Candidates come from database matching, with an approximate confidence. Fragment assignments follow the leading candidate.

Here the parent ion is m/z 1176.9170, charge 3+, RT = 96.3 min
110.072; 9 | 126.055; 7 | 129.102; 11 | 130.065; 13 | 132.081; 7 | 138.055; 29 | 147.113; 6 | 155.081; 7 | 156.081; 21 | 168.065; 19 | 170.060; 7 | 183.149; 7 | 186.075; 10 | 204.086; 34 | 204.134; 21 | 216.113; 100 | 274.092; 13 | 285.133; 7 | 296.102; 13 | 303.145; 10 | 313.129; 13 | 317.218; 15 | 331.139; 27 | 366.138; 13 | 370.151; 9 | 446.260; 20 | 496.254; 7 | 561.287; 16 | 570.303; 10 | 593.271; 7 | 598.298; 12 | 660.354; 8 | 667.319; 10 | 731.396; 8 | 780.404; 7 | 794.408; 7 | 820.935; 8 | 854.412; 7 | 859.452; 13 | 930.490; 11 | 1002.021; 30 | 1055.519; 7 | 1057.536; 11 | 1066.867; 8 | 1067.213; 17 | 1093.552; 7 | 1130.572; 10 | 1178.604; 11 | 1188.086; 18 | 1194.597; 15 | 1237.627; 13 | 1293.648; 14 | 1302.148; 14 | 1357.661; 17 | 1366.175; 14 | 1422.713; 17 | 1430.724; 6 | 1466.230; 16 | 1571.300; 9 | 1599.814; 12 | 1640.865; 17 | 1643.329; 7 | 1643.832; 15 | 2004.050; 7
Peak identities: y1 147.113 | y2 204.134 | y3 317.218 | y4 446.260 | y5 561.287 | y6 660.354 | y7 731.396 | y9 859.452 | y10 930.490 | y11 1093.552 | y12 1194.597 | y14 1430.724 | y16 1640.865 | y16²⁺ 820.935 | y19²⁺ 1002.021 | y21²⁺ 1130.572 | y22²⁺ 1188.086 | y23²⁺ 1237.627 | y24²⁺ 1302.148 | y25²⁺ 1366.175 | y26²⁺ 1422.713 | y27²⁺ 1466.230 | y29²⁺ 1571.300 | y30²⁺ 1599.814 | y30³⁺ 1066.867 | y31²⁺ 1643.329 | b2 331.139 | b5 598.298 | b9 1055.519 | y1-H2O 129.102 | y20-NH3²⁺ 1057.536 | y25-NH3²⁺ 1357.661 | b2-H2O 313.129 | b3-H2O 370.151 | b6-H2O 667.319 | b7-H2O 780.404 | a1 216.113 | a2 303.145 | a5 570.303 | int. GP 155.081 | immonium H 110.072 | y31²⁺ iso1 1643.832
Best hit: [+57.0215]-WSGPLSLQEVDEQPQHPLHVTYAGAAVDELGK (confidence 0.85)
Calculated mass: 3527.7321 Da
Error: -0.8 ppm
Intensity explained: 69%
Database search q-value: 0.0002
Residues whose order the peaks leave open: P4-L5, E12-Q13, P14-H16, P17-L18, H19-V20, G24-A25

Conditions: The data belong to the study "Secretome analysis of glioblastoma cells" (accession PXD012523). The sample is from Homo sapiens. Sample conditions: strain: LN308 glioblastoma cell line; material: conditioned medium (secretome); medium: serum-free DMEM; extract: ethanol-precipitated proteins, tryptic digest. Proteins were subjected to digestion with trypsin. Instrument and fragmentation method: Q Exactive, HCD.